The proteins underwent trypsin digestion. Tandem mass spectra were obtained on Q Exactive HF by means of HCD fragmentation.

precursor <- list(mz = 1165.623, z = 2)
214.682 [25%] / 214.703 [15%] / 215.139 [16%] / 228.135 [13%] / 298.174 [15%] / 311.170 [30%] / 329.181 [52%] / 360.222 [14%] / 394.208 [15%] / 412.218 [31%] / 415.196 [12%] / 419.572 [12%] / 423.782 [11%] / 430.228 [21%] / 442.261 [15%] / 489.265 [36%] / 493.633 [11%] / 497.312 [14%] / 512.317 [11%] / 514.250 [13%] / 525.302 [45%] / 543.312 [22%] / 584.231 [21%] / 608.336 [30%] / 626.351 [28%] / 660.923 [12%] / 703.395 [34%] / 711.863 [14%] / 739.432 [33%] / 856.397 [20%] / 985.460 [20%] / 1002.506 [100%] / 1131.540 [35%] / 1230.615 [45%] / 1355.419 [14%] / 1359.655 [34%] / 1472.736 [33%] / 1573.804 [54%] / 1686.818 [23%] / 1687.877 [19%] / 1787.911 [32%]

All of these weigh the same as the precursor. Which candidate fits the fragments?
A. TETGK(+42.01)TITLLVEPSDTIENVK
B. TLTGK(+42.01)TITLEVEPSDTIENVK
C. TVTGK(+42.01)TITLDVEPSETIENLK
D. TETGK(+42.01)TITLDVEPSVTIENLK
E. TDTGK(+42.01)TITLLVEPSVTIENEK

Answer: B
The number of matched b and y ions is 6 for A, 12 for B, 0 for C, 0 for D and 0 for E.

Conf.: near certain
Fragment assignments:
1002.506	y(9)
1573.804	y(14)
329.181	int. TGK(+42.01)
1230.615	y(11)
525.302	b(5)-H2O
489.265	y(4)
1131.540	y(10)
703.395	y(6)
1359.655	y(12)
739.432	b(7)-H2O
1472.736	y(13)
1787.911	y(16)
311.170	int. TGK(+42.01)-H2O
626.351	b(6)-H2O
543.312	b(5)
430.228	int. TGK(+42.01)T
215.139	b(2)
442.261	int. LTGK(+42.01)
298.174	b(3)-H2O
360.222	y(3)
514.250	int. PSDTI
228.135	int. GK(+42.01)